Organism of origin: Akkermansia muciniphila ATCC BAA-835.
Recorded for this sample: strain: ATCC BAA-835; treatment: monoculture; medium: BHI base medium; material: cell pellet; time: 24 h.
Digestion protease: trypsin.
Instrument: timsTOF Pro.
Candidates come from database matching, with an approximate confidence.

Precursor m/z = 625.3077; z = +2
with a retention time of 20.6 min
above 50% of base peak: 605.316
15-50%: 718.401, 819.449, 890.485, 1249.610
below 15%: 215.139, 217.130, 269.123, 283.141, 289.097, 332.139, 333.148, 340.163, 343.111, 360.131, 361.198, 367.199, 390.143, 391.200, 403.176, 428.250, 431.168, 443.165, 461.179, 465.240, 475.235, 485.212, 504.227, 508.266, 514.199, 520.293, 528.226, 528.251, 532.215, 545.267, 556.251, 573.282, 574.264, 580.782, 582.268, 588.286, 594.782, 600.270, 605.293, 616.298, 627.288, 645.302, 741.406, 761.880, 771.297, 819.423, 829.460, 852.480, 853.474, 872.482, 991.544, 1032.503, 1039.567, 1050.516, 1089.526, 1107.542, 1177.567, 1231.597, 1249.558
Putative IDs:
1. AAGC(cam)ATLPFWR [0.99]
Chemical formula: C57H84N16O14S
Calculated mass: 1248.6074 Da
Error: -5.2 ppm
Bonds covered: 8 of 10
Source protein: Transcriptional regulator, BadM/Rrf2 family (Amuc_2012, B2UP51)
Neutral mass: 1248.601 Da
Residues whose order the peaks leave open: W10-R11
Ions assigned: int TL 215.139 | int AGC(cam) 289.097 | a4 332.139 | b4 360.131 | y2 361.198 | int GC(cam)AT 390.143 | a5 403.176 | b5 431.168 | y3 508.266 | b6-H2O 514.199 | b6 532.215 | y9-H2O²⁺ 545.267 | y10-H2O²⁺ 580.782 | y4-NH3 588.286 | y4 605.316 | prec-H2O²⁺ 616.298 | b7-H2O 627.288 | b7 645.302 | y5 718.401 | y6 819.449 | y7-H2O 872.482 | y7 890.485 | y8-H2O 1032.503 | y8 1050.516 | y9-H2O 1089.526 | y9 1107.542 | prec 1249.610